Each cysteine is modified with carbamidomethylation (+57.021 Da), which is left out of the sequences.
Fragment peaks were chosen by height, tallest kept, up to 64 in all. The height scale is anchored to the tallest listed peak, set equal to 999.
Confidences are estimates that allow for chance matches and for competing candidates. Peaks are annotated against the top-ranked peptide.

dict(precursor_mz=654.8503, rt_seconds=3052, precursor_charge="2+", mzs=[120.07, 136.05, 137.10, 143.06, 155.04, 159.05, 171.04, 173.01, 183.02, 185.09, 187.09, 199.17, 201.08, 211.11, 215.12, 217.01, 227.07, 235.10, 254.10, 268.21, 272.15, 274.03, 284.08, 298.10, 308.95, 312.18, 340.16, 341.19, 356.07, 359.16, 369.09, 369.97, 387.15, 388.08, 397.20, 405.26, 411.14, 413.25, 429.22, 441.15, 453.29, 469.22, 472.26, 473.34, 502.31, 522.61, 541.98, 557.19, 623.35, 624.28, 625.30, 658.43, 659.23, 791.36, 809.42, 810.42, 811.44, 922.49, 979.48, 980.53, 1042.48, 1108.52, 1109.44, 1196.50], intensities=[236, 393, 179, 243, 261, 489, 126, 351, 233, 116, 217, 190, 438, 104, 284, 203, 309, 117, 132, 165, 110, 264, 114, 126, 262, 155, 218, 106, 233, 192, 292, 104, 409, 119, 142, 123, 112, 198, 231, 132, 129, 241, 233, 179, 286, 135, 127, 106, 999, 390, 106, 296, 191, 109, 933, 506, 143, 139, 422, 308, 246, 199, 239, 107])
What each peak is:
m/z 155.04: y_1
m/z 268.21: y_2
m/z 397.20: y_3
m/z 623.35: y_5
m/z 809.42: y_6
m/z 405.26: y_6^2
m/z 922.49: y_7
m/z 979.48: y_8
m/z 1108.52: y_9
m/z 201.08: b_2
m/z 387.15: b_4
m/z 791.36: y_6-18
m/z 183.02: b_2-18
m/z 369.09: b_4-18
m/z 173.01: a_2
m/z 359.16: a_4
m/z 472.26: a_5
m/z 312.18: b_3-18 or y_5^2
m/z 159.05: Imm-W
m/z 369.97: b_4-18 isotope
m/z 388.08: b_4 isotope
m/z 624.28: y_5 isotope
m/z 810.42: y_6 isotope
m/z 980.53: y_8 isotope
Suggested sequence: ISEGIWPEEIK(+8)
Probability correct: 99%
Chemical formula: C54[13C]6H93N11[15N]2O19
Monoisotopic mass: 1307.6853 Da
Mass error: +0.6 ppm
Intensity explained: 51%
Cleavages seen: 8 of 10
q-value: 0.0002
Protein: Dolichyl-diphosphooligosaccharide--protein glycosyltransferase subunit STT3 (STT3, P39007)

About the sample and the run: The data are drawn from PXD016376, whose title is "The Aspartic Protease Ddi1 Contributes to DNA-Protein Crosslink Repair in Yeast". Derived from Saccharomyces cerevisiae. Experimental condition: material: chromatin fraction. Digestion: trypsin. Precursors were fragmented using HCD; instrument: Orbitrap Fusion. Fragment tolerance: 0.5 m/z.